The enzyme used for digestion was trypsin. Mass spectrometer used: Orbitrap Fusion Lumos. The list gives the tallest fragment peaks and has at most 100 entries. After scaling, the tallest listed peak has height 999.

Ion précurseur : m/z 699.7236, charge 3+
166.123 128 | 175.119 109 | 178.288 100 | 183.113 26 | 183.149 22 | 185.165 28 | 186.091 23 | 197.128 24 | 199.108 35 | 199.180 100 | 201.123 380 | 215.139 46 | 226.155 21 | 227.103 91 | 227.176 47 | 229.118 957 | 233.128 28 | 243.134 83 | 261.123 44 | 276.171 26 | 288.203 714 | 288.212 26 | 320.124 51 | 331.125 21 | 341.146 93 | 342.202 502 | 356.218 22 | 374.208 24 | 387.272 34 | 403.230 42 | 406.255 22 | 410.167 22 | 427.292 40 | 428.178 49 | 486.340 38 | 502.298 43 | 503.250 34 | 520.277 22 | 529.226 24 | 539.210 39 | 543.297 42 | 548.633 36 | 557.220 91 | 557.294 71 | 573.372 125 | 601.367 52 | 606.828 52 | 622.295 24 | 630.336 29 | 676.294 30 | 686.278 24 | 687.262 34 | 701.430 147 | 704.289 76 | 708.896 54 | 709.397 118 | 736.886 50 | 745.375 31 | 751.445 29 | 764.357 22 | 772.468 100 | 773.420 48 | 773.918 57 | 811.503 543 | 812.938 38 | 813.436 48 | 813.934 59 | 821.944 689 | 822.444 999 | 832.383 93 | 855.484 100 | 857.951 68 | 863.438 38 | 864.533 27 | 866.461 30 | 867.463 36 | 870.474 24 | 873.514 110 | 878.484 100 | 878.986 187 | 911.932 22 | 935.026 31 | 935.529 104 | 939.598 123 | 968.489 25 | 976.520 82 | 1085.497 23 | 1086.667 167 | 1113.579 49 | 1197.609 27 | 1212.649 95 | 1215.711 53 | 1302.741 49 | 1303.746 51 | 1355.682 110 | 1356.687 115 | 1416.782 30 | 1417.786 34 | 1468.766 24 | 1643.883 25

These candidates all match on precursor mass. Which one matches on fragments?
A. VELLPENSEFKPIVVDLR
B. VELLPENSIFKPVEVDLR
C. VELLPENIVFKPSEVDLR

Option A. Totals of matched b and y ions: 19 for A, 14 for B and 13 for C.

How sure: 99%
Explained peaks: 175.12 y1 | 288.20 y2 | 403.23 y3 | 502.30 y4 | 601.37 y5 | 811.50 y7 | 406.26 y7(2+) | 939.60 y8 | 1086.67 y9 | 1215.71 y10 | 1302.74 y11 | 1416.78 y12 | 708.90 y12(2+) | 773.42 y13(2+) | 821.94 y14(2+) | 878.48 y15(2+) | 935.03 y16(2+) | 229.12 b2 | 342.20 b3 | 812.94 y14-18(2+) | 813.44 y14-17(2+) | 201.12 a2 | 199.11 int(PE-28) | 199.18 int(LL-28) | 215.14 int(EL-28) | 226.16 int(KP) | 227.10 int(PE) | 227.18 int(LL) | 243.13 int(EL) | 276.17 int(FK) | 331.13 int(ENS) | 341.15 int(PEN) | 356.22 int(ELL) | 428.18 int(PENS) | 557.22 int(PENSE) | 704.29 int(PENSEF) | 773.92 y13(2+) isotope | 813.93 y14-17(2+) isotope | 822.44 y14(2+) isotope | 878.99 y15(2+) isotope | 1303.75 y11 isotope | 1417.79 y12 isotope